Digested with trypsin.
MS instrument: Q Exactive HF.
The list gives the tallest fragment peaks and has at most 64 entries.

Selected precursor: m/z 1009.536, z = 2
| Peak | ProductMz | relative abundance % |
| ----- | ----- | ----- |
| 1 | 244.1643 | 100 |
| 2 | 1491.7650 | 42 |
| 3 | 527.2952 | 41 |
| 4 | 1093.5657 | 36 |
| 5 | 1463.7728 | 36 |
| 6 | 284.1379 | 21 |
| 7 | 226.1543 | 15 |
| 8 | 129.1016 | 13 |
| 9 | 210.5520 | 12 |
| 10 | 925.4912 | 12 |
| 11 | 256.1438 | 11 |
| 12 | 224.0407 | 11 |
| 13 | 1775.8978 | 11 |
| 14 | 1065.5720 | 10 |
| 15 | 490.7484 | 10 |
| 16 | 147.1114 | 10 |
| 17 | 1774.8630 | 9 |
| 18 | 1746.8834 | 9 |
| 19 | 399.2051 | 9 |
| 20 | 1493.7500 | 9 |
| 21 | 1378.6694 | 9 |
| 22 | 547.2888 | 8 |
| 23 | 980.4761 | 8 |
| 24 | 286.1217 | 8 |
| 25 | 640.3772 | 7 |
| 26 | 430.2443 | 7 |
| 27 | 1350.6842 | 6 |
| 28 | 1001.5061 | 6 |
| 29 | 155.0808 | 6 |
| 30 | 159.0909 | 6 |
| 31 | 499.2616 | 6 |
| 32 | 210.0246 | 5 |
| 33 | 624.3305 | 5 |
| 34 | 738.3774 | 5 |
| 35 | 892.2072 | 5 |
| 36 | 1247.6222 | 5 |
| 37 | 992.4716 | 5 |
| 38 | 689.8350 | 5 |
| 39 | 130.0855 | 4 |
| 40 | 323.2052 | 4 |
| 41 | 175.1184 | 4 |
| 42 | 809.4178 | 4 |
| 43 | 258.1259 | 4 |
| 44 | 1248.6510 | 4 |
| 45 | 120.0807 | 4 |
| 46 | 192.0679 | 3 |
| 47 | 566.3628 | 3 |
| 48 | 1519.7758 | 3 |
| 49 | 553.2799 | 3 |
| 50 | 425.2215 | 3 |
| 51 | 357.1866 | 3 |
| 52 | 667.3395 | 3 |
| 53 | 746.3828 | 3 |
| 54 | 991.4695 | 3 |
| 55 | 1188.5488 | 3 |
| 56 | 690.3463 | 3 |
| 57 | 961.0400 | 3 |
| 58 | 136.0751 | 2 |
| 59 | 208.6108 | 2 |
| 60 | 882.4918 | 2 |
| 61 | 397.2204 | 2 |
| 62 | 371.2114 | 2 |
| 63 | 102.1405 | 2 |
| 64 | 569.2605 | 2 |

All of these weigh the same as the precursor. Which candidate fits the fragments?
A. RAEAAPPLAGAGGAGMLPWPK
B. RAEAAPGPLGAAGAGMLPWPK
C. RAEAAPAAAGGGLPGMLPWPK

C, that is, RAEAAPAAAGGGLPGMLPWPK. Matched b and y ions stand at 12 for A, 12 for B and 20 for C.

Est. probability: 99%
Labelled peaks: y1 = 147.1114, y2 = 244.1643, y3 = 430.2443, y4 = 527.2952, y5 = 640.3772, y8 = 925.4912, y16 = 1519.7758, b3 = 357.1866, b5 = 499.2616, b7 = 667.3395, b8 = 738.3774, b9 = 809.4178, b12 = 980.4761, b12^2+ = 490.7484, b13 = 1093.5657, b13^2+ = 547.2888, b15 = 1247.6222, b15^2+ = 624.3305, b16 = 1378.6694, b16^2+ = 689.8350, b17 = 1491.7650, b17^2+ = 746.3828, b19 = 1774.8630, y1-18 = 129.1016, y1-17 = 130.0855, y2-18 = 226.1543, b10-17^2+ = 425.2215, a13 = 1065.5720, a16 = 1350.6842, a17 = 1463.7728, int(PG) = 155.0808, int(PW-28) = 256.1438, int(PW) = 284.1379, int(PGM) = 286.1217, int(LPW) = 397.2204, int(LPGM) = 399.2051, imm. W = 159.0909